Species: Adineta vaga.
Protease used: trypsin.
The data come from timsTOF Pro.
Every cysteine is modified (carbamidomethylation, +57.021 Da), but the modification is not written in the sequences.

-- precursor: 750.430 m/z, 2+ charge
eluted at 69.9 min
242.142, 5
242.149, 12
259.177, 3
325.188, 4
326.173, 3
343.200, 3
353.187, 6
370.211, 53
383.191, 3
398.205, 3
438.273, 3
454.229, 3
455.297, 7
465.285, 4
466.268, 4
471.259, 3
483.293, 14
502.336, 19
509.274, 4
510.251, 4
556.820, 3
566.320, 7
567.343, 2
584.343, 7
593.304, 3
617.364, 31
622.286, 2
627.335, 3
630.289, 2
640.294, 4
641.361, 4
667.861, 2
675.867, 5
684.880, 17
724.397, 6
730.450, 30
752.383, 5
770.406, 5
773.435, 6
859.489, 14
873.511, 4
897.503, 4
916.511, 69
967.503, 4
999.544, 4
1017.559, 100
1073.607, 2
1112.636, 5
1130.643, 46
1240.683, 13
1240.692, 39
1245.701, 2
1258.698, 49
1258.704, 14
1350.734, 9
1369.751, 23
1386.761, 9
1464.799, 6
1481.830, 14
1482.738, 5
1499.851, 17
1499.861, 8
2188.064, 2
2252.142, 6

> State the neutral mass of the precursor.
Using (m/z − 1.00728) × 2, the mass is 1498.845 Da.

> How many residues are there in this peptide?
The peptide is 13 residues long.

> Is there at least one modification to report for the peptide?
No modifications to list.

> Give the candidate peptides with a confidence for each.
IQQLTGEIDTILR
Estimated confidence: secure

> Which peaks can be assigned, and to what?
242.149 (b2); 325.188 (int. QLT-H2O); 343.200 (int. QLT); 353.187 (b3-NH3); 370.211 (b3); 455.297 (a4); 465.285 (b4-H2O); 466.268 (b4-NH3); 471.259 (int. QQLT); 483.293 (b4); 502.336 (y4); 556.820 (y10-H2O++); 584.343 (b5); 617.364 (y5); 641.361 (b6); 684.880 (y12-H2O++); 730.450 (y6); 770.406 (b7); 859.489 (y7); 916.511 (y8); 999.544 (y9-H2O); 1017.559 (y9); 1112.636 (y10-H2O); 1130.643 (y10); 1240.692 (y11-H2O); 1258.698 (y11); 1386.761 (y12); 1499.851 (p)

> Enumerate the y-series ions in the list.
y4, y5, y6, y7, y8, y9, y10, y11 and y12.